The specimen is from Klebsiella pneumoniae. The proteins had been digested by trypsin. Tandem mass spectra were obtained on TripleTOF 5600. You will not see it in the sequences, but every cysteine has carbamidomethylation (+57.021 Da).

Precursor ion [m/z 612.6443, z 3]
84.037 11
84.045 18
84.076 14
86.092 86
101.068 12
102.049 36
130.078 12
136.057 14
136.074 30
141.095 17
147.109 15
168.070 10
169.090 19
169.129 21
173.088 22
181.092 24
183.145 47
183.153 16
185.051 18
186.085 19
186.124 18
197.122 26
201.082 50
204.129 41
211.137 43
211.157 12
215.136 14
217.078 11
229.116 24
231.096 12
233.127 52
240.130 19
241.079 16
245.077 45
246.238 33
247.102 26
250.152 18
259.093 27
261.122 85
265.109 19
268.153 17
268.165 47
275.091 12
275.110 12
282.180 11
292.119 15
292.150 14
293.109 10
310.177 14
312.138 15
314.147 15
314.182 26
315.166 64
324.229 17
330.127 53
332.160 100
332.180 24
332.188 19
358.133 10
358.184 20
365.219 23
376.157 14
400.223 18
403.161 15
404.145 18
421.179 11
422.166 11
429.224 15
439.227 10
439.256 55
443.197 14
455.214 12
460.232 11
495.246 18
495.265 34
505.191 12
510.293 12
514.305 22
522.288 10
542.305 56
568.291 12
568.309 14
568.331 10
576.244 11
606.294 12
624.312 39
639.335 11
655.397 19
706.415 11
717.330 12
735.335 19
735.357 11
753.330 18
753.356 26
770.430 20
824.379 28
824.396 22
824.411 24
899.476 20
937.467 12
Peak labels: 332.188 -> y3 +QGK, 495.265 -> y4 +Y, 753.330 -> y6 +EE, 824.379 -> y7 +A, 937.467 -> y8 +I, 261.122 -> b2 +M[+15.9949]I, 332.160 -> b3 +A, 429.224 -> b4 +P, 542.305 -> b5 +I, 655.397 -> b6 +L, 186.124 -> y2-H2O, 314.182 -> y3-H2O, 315.166 -> y3-NH3, 606.294 -> y5-H2O, 735.335 -> y6-H2O, 460.232 -> y8-H2O++, 268.165 -> b3-CH4SO, 365.219 -> b4-CH4SO, 706.415 -> b7-CH4SO, 233.127 -> a2, 514.305 -> a5, 282.180 -> int. IAP, 324.229 -> int. PIL, 439.256 -> int. PILD, 84.045 -> imm(E-H2O), 136.074 -> imm(Y)
ID: M[+15.9949]IAPILDEIAEEYQGK, probability 99%
Mods: oxidation on M1 | Chemical formula: C81H130N18O28S | Calculated monoisotopic mass: 1834.9023 Da | Precursor error: +4.8 ppm | Intensity explained: 36% | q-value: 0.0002 | Source protein: Thioredoxin (trxA, A0A5C2LKH3) | Protein positions: 38-53 | Observed mass: 1834.911 Da